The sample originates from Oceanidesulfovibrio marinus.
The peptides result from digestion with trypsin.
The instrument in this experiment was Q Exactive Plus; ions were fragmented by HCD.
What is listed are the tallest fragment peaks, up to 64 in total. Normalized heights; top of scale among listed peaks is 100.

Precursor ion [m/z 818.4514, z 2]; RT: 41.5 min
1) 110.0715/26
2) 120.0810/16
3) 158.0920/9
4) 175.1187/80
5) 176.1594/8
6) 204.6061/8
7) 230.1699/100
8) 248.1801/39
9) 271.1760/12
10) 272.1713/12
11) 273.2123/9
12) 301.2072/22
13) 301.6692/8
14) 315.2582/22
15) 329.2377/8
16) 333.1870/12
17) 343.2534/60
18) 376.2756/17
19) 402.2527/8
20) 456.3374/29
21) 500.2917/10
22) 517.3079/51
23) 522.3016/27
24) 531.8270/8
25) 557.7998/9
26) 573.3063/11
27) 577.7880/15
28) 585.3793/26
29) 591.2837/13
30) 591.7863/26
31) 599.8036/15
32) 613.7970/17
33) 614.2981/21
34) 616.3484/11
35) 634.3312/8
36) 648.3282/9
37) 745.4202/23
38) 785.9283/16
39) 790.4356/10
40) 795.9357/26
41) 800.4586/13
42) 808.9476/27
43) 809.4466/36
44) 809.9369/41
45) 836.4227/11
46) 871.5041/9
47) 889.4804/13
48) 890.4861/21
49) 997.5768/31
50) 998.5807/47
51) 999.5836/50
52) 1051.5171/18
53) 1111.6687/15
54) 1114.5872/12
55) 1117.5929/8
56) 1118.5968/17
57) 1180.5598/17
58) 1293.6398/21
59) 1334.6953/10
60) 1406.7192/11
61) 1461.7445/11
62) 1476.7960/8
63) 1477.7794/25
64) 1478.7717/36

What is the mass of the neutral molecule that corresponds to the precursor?
1634.888 Da, where the mass equals 2 times (m/z − 1.00728).

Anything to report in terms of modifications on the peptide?
Yes, the peptide bears a TMT 6/10/11-plex tag on the N-terminus.

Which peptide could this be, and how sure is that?
[TMT6plex]-LLENTANESFLR
Match confidence: near certain, 99%
Next best: none

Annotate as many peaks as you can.
120.0810 [imm(F)]; 158.0920 [y1-NH3]; 175.1187 [y1]; 230.1699 [cleaved tag]; 271.1760 [y2-NH3]; 315.2582 [a1]; 343.2534 [b1]; 456.3374 [b2]; 522.3016 [y4]; 585.3793 [b3]; 809.4466 [p-H2O^2]; 809.9369 [p-NH3^2]; 836.4227 [y7]; 871.5041 [b6]; 1051.5171 [y9]; 1114.5872 [b8]; 1180.5598 [y10]; 1293.6398 [y11]

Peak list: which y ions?
y1, y4, y7, y9, y10 and y11.

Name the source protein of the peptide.
L-glutamate gamma-semialdehyde dehydrogenase (pruA, A0A6P1ZER8), residues 423 to 434.